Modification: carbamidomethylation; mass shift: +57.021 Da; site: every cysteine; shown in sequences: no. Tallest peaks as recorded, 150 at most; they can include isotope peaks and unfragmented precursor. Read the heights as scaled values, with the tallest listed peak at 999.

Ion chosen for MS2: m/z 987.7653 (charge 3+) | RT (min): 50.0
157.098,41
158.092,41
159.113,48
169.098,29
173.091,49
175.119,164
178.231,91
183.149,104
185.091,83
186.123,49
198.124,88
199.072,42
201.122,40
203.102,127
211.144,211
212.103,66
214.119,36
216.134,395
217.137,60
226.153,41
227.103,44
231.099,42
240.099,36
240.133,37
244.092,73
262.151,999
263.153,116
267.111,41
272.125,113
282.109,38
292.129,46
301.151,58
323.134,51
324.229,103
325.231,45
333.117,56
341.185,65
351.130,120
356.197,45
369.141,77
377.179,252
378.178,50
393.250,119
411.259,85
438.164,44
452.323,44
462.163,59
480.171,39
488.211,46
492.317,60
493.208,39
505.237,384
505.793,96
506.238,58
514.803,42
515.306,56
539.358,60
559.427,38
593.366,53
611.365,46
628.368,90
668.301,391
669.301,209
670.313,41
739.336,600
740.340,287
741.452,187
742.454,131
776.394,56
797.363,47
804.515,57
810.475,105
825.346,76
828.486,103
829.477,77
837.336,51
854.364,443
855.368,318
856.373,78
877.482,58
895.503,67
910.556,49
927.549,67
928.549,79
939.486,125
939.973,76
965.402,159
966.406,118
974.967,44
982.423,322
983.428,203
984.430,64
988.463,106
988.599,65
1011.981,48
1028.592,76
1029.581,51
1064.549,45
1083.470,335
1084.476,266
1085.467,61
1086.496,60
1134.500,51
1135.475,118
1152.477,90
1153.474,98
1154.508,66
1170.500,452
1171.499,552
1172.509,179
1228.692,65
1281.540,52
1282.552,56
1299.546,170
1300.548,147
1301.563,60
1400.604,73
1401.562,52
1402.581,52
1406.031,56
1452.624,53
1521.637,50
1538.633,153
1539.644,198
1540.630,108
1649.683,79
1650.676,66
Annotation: 175.119 is y1 | 262.151 is y2 | 377.179 is y3 | 505.237 is y4 | 668.301 is y5 | 739.336 is y6 | 854.364 is y7 | 982.423 is y8 | 1083.470 is y9 | 1170.500 is y10 | 1299.546 is y11 | 1400.604 is y12 | 203.102 is b2 | 628.368 is b6 | 741.452 is b7 | 828.486 is b8 | 927.549 is b9 | 1028.592 is b10 | 514.803 is b10^2+ | 158.092 is y1-NH3 | 488.211 is y4-NH3 | 837.336 is y7-NH3 | 965.402 is y8-NH3 | 1153.474 is y10-NH3 | 1281.540 is y11-H2O | 185.091 is b2-H2O | 272.125 is b3-H2O | 810.475 is b8-H2O | 505.793 is b10-H2O^2+ | 173.091 is internal TA | 183.149 is internal PL-CO | 198.124 is internal SK-H2O | 201.122 is internal IS | 211.144 is internal PL | 216.134 is internal SK | 226.153 is internal KP | 231.099 is internal TE | 244.092 is internal QD | 292.129 is internal YQ | 301.151 is internal TAQ | 324.229 is internal PLI | 411.259 is internal PLIS | 452.323 is internal KPLI | 217.137 is internal SK M+1 | 263.153 is y2 M+1 | 325.231 is internal PLI M+1 | 378.178 is y3 M+1 | 506.238 is y4 M+1 | 669.301 is y5 M+1 | 740.340 is y6 M+1 | 742.454 is b7 M+1 | 855.368 is y7 M+1 | 856.373 is y7 M+2 | 928.549 is b9 M+1 | 966.406 is y8-NH3 M+1 | 983.428 is y8 M+1 | 984.430 is y8 M+2 | 1084.476 is y9 M+1 | 1171.499 is y10 M+1 | 1172.509 is y10 M+2 | 1282.552 is y11-H2O M+1 | 1300.548 is y11 M+1
Putative peptide: TTSKPLISVTAQS[Phospho]S[Phospho]TESTQDAYQDSR (confidence 80%) or TTSKPLISVT[Phospho]AQS[Phospho]STESTQDAYQDSR (confidence 10%)
From protein: Disks large-associated protein 2 (Dlgap2, Q8BJ42)
Residues: 624-649
Precursor neutral mass: 2960.274 Da

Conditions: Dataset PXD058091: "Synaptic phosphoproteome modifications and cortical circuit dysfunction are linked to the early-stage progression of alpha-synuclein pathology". The biological source of the sample is Mus musculus. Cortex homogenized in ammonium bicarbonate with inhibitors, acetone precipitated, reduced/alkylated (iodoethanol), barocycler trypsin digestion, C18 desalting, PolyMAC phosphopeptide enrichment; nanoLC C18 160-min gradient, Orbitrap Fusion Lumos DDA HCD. Sample details: strain: C57; material: sensorimotor cortex homogenate; treatment: alpha-synuclein preformed fibrils; time: 3 months post-injection; extract: phosphopeptide enrichment (PolyMAC). Enzymatic digestion was performed using trypsin. The instrument in this experiment was Orbitrap Fusion Lumos; ions were fragmented by HCD.